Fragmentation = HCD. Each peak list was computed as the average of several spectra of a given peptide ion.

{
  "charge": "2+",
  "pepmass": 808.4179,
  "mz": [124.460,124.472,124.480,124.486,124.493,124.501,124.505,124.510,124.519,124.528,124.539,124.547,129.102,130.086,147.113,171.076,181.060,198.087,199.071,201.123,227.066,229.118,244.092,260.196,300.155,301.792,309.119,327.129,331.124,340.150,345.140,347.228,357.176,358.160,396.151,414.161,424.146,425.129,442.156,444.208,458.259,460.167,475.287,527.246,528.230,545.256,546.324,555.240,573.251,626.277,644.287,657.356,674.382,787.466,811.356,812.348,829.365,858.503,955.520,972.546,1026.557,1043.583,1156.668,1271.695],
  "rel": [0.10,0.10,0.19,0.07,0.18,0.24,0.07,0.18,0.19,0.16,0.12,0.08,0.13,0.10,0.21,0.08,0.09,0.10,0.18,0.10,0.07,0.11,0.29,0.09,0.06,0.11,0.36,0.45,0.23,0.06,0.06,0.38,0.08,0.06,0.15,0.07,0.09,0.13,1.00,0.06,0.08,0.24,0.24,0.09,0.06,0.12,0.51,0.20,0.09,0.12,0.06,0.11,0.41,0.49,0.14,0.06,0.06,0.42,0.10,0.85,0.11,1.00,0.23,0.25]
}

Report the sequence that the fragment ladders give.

Precursor record: m/z 808.4179 | charge 2+ | neutral mass 1614.821 Da.

y series, read from the C-terminus, starting from water plus a proton (19.018):
y1 147.113: +128.095 = K
y2 260.196: +113.083 = L/I
y3 347.228: +87.032 = S
y4 475.287: +128.059 = Q
y5 546.324: +71.037 = A
y6 674.382: +128.058 = Q
y7 787.466: +113.084 = L/I
y8 858.503: +71.037 = A
y9 972.546: +114.043 = N
y10 1043.583: +71.037 = A
y11 1156.668: +113.085 = L/I
y12 1271.695: +115.027 = D
MH+ minus the last y ion: 344.13 = residues not identified by this step

From a start of one proton (1.007), the b ions read from the N-terminal end:
b(n) 345.140: +344.133 = residues not identified by this step
b(n) 460.167: +115.027 = D
b(n) 573.251: +113.084 = L/I
b(n) 644.287: +71.036 = A
b(n) 829.365: +185.078 = possibly A + N, or G + Q (order not shown)

So far the sequence reads [344.133 Da]DLANALQAQSLK, with masses in place of the unread parts. I and L are not distinguished.

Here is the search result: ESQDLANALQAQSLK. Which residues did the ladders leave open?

ESQ weighs 344.133, for the gap of 344.133.
The peptide's calculated mass is 1614.821 Da.

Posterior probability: 99%
What each peak is:
147.113  y1
260.196  y2
347.228  y3
475.287  y4
546.324  y5
674.382  y6
787.466  y7
858.503  y8
972.546  y9
1043.583  y10
1156.668  y11
1271.695  y12
345.140  b3
460.167  b4
573.251  b5
644.287  b6
829.365  b8
129.102  y1-H2O
130.086  y1-NH3
458.259  y4-NH3
657.356  y6-NH3
955.520  y9-NH3
1026.557  y10-NH3
199.071  b2-H2O
327.129  b3-H2O
442.156  b4-H2O
555.240  b5-H2O
626.277  b6-H2O
811.356  b8-H2O
812.348  b8-NH3
545.256  a5
201.123  int SL
229.118  int DL
244.092  int QD
300.155  int DLA
331.124  int SQD
357.176  int QDL
444.208  int SQDL